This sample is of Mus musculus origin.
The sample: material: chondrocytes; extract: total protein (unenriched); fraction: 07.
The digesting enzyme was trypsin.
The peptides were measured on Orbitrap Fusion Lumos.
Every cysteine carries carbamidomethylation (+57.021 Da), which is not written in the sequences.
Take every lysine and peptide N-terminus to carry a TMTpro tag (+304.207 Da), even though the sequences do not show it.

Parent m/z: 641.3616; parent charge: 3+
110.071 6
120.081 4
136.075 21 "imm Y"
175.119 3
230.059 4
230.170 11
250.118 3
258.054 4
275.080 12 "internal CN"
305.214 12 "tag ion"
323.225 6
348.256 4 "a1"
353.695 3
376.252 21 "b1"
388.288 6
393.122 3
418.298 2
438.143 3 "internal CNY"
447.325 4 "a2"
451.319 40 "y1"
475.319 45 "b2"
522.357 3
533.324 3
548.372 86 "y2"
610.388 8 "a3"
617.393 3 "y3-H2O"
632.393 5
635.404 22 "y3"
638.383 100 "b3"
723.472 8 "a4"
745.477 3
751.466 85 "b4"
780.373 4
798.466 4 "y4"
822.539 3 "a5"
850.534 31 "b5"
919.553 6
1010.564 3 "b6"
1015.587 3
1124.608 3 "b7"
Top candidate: AVYLVCNYSPK - 99%
PTMs: only the fixed ones; Theoretical neutral mass: 1921.0629 Da; Explained intensity: 86%; Backbone bonds with an ion: 10 of 10; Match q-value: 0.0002; Precursor neutral mass: 1921.063 Da